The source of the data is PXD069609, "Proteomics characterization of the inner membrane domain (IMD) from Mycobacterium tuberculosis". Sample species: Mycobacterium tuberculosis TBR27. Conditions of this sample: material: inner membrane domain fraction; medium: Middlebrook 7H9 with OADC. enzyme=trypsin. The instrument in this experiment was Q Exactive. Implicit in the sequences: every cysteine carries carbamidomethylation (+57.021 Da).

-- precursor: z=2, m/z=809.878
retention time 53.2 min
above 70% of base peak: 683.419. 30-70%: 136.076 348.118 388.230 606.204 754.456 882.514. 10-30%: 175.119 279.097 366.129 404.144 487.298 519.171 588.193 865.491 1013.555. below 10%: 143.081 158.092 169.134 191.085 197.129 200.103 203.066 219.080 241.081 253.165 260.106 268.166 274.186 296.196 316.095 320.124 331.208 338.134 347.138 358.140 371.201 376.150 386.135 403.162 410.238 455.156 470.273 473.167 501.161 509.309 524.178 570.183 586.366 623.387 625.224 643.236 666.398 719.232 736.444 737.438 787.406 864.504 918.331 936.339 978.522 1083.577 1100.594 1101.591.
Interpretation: (-17.03)-QEYDSMQAPVVGGVR (99%)
Mods: cyclisation to pyroglutamate on the N-terminus
Elemental formula: C69H107N19O24S
Theoretical neutral mass: 1617.7457 Da
Share of listed intensity explained: 92%
Backbone bonds with an ion: 13 of 14
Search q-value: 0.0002
Source protein: Translation initiation factor IF-2 (infB, P9WKK1)
Taxon: Mycobacterium tuberculosis
Observed mass: 1617.741 Da
Stretches of unproven order: Q1-E2
Assignments: 136.076 [imm Y], 158.092 [y1-NH3], 169.134 [internal PV-CO], 175.119 [y1], 191.085 [internal SM-CO], 197.129 [internal PV], 200.103 [internal QA], 203.066 [internal DS], 219.080 [internal SM], 241.081 [b2], 260.106 [internal MQ], 268.166 [internal APV], 274.186 [y2], 279.097 [internal YD], 296.196 [internal PVV], 331.208 [y3], 347.138 [internal SMQ], 348.118 [internal YDS-H2O], 366.129 [internal YDS], 371.201 [y4-NH3], 376.150 [a3], 386.135 [b3-H2O], 388.230 [y4], 404.144 [b3], 410.238 [internal PVVGG], 470.273 [y5-NH3], 487.298 [y5], 501.161 [b4-H2O], 509.309 [internal PVVGGV], 519.171 [b4], 586.366 [y6], 588.193 [b5-H2O], 606.204 [b5], 666.398 [y7-NH3], 683.419 [y7], 719.232 [b6-H2O], 754.456 [y8], 865.491 [y9-NH3], 882.514 [y9], 918.331 [b8-H2O], 936.339 [b8], 1013.555 [y10], 1100.594 [y11], 1101.591 [y11+i]